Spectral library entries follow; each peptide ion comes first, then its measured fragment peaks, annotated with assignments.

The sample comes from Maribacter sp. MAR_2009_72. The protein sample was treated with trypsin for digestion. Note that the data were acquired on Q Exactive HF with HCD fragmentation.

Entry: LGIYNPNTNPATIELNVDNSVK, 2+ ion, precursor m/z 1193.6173
183.114 / 4
202.874 / 4
212.103 / 7 <internal NP>
223.109 / 4
278.114 / 12 <internal YN>
284.196 / 12 <b3>
285.156 / 10
295.140 / 5 <internal PNT-H2O>
304.102 / 7
313.149 / 5 <internal PNT>
336.191 / 5
353.218 / 5
398.239 / 5
409.184 / 3
410.166 / 6
419.265 / 5 <a4>
427.194 / 15 <internal NPNT>
431.193 / 10
447.258 / 14 <b4>
448.219 / 8 <internal GIYN>
516.282 / 10
533.307 / 5 <a5>
544.275 / 15 <b5-NH3>
561.306 / 11 <b5>
562.283 / 12 <y5>
595.286 / 4 <internal PNTNPA>
598.389 / 5
661.347 / 8 <y6>
775.396 / 16 <y7>
838.463 / 5
856.423 / 8 <b8-NH3>
873.442 / 4 <b8>
888.478 / 19 <y8>
904.465 / 6 <y17-H2O++>
904.957 / 9 <y17-NH3++>
913.469 / 17 <y17++>
952.455 / 5
953.465 / 7
970.471 / 11 <y18++>
987.496 / 8 <b9>
999.516 / 4 <y9-H2O>
1017.520 / 33 <y9>
1129.571 / 35
1130.597 / 18 <y10>
1205.534 / 3
1231.663 / 18 <y11>
1253.680 / 4
1302.689 / 7 <y12>
1352.692 / 4 <b13-NH3>
1379.668 / 4
1381.732 / 6 <y13-H2O>
1382.724 / 8 <y13-NH3>
1385.760 / 6
1386.762 / 6
1399.745 / 100 <y13>
1513.782 / 27 <y14>
1614.829 / 16 <y15>
1728.881 / 8 <y16>
1807.881 / 5
1808.936 / 10
1809.909 / 6
1825.932 / 62 <y17>
1939.959 / 8 <b18>
1940.987 / 6
How sure: 0.99

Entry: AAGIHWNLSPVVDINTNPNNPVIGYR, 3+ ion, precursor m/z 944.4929
197.129 / 10 <internal PV>
201.123 / 7 <internal LS>
212.103 / 7 <internal NP>
216.098 / 10 <internal NT>
228.135 / 9 <internal NL>
326.145 / 7 <internal NPN>
333.156 / 21
376.118 / 8
395.204 / 40 <y3>
411.225 / 21 <internal PVVD>
418.243 / 8
446.238 / 9
450.245 / 6 <b5>
498.257 / 7
508.291 / 14 <y4>
515.275 / 19 <y9++>
524.273 / 10 <b10++>
570.292 / 21
636.323 / 8 <b6>
680.854 / 7 <b13++>
704.409 / 38 <y6>
750.371 / 9 <b7>
765.380 / 13
766.380 / 14
818.449 / 17 <y7>
828.425 / 9
835.426 / 7
836.425 / 7 <b16-NH3++>
852.425 / 24
853.431 / 26
863.454 / 22 <b8>
864.405 / 7
932.479 / 29 <y8>
935.467 / 7
942.490 / 11
950.482 / 45 <b9>
963.463 / 10
965.489 / 14
977.485 / 8
1029.547 / 100 <y9>
1051.517 / 8
1052.529 / 12
1102.481 / 8
1143.593 / 27 <y10>
1146.602 / 21 <b11>
1180.554 / 13
1181.561 / 14
1191.593 / 10 <y21++>
1244.640 / 22 <y11>
1245.661 / 23 <b12>
1289.608 / 13
1293.648 / 8
1294.643 / 16
1295.628 / 9
1341.649 / 9 <y12-NH3>
1358.681 / 24 <y12>
1360.695 / 27 <b13>
1419.668 / 11
1440.715 / 8
1441.712 / 20
1473.776 / 15 <b14>
1586.800 / 7 <y14>
1587.792 / 9 <y14 isotope>
1802.895 / 6 <b17>
How sure: 0.99

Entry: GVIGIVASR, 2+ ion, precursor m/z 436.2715
69.070 / 2
70.066 / 31
72.081 / 31 <immonium V>
74.559 / 1
84.045 / 3
84.081 / 6
86.097 / 100 <immonium L/I>
99.773 / 1
102.055 / 3
104.053 / 2
110.071 / 4
115.086 / 2
120.081 / 5
125.071 / 1
129.102 / 20 <a2>
130.086 / 2
136.076 / 3
143.118 / 5 <internal IG-CO>
147.113 / 6
157.097 / 7 <b2>
158.092 / 3 <y1-NH3>
167.081 / 4
170.059 / 2
171.113 / 6 <internal IG>
171.393 / 1
173.128 / 2
175.119 / 8 <y1>
184.108 / 2
197.128 / 2
200.137 / 1
212.102 / 13
215.139 / 19
225.161 / 2
227.174 / 1
243.133 / 16
270.181 / 1 <b3>
280.165 / 2
304.080 / 2
304.114 / 1
304.160 / 5
310.175 / 2
325.186 / 3
327.203 / 3 <b4>
330.078 / 1
333.188 / 5 <y3>
352.476 / 1
393.248 / 2
403.205 / 5
431.250 / 1
432.256 / 15 <y4>
433.201 / 6
460.253 / 2
510.780 / 4
516.287 / 10
545.341 / 5 <y5>
546.287 / 6
602.361 / 25 <y6>
629.371 / 18
659.370 / 5
670.377 / 2
715.446 / 6 <y7>
757.418 / 1
758.415 / 3
773.417 / 4
How sure: 0.99

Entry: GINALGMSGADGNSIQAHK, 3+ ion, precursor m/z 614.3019
129.102 / 68 <y1-H2O>
130.086 / 19 <y1-NH3>
136.075 / 68
143.118 / 100 <a2>
147.113 / 39 <y1>
157.097 / 22
158.093 / 32 <internal NA-CO>
171.113 / 43 <b2>
173.128 / 24 <internal SI-CO>
175.119 / 20
185.092 / 22
186.087 / 40 <internal NA>
187.107 / 12
199.180 / 54
201.124 / 13 <internal SI>
216.097 / 13 <internal SGA>
223.107 / 15
224.102 / 12
226.118 / 16
227.175 / 36
240.134 / 17
242.149 / 20 <internal IQ>
284.172 / 27 <y2>
285.157 / 59 <b3>
299.171 / 26 <internal INA>
311.171 / 19
328.198 / 19 <a4>
331.125 / 12 <internal SGAD>
331.196 / 45
339.166 / 18 <b4-NH3>
355.207 / 25 <y3>
356.193 / 59 <b4>
424.253 / 23
444.282 / 38
469.276 / 13 <b5>
483.269 / 29 <y4>
520.760 / 12 <y10++>
549.271 / 15 <y11++>
592.783 / 34 <y12++>
596.340 / 21 <y5>
683.372 / 20 <y6>
686.811 / 38 <y14++>
717.352 / 13
743.364 / 20 <y15++>
776.388 / 24
797.423 / 17 <y7>
821.396 / 16
830.393 / 19
844.453 / 15
854.444 / 55 <y8>
889.474 / 24
913.432 / 16
915.487 / 21
942.556 / 13
969.470 / 52 <y9>
999.458 / 22
1000.454 / 42
1002.551 / 15
1040.510 / 15 <y10>
1043.544 / 27
1097.526 / 38 <y11>
1130.578 / 39
1184.562 / 50 <y12>
1372.619 / 14 <y14>
How sure: 0.99